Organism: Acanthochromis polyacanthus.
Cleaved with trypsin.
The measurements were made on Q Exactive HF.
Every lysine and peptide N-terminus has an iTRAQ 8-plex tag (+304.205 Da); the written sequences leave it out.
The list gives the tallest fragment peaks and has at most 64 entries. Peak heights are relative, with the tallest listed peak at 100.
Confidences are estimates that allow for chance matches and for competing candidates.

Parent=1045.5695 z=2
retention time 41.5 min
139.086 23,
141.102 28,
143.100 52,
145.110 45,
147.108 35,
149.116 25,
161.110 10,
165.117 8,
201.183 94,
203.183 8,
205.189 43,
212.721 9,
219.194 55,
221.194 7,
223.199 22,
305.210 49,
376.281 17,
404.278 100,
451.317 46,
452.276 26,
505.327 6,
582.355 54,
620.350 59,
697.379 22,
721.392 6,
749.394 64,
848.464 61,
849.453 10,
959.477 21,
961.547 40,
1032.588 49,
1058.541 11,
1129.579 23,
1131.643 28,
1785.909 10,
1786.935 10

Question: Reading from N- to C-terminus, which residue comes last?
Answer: Lysine, symbol K.

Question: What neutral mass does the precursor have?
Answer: The expression (m/z − 1.00728) × 2 evaluates to 2089.124 Da.

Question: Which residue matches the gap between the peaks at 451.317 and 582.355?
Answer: Gap of 131.038 observed, consistent with residue mass 131.040 for methionine (M).

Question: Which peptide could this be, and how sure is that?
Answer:
1) VTDEVIAVFN[Deamidated]DMK [95%]

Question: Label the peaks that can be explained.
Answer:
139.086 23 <?>,
141.102 28 <?>,
143.100 52 <?>,
145.110 45 <?>,
147.108 35 <?>,
149.116 25 <?>,
161.110 10 <?>,
165.117 8 <?>,
201.183 94 <?>,
203.183 8 <?>,
205.189 43 <?>,
212.721 9 <?>,
219.194 55 <?>,
221.194 7 <?>,
223.199 22 <?>,
305.210 49 <intact tag>,
376.281 17 <a1>,
404.278 100 <b1>,
451.317 46 <y1>,
452.276 26 <?>,
505.327 6 <b2>,
582.355 54 <y2>,
620.350 59 <b3>,
697.379 22 <y3>,
721.392 6 <?>,
749.394 64 <b4>,
848.464 61 <b5>,
849.453 10 <?>,
959.477 21 <y5>,
961.547 40 <b6>,
1032.588 49 <b7>,
1058.541 11 <y6>,
1129.579 23 <y7>,
1131.643 28 <b8>,
1785.909 10 <?>,
1786.935 10 <?>

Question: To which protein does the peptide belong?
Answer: Cofilin 1 (A0A3Q1EH62), residues 12 to 24 (not unique: other genes encoding it, 1).

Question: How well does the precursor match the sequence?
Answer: The calculated m/z comes out at 1045.5686, for an error of +0.9 ppm.

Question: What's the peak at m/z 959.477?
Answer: Peak m/z 959.477 -> y5: the last 5 residues (FNDMK), charge 1+.

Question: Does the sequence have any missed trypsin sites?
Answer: It has none.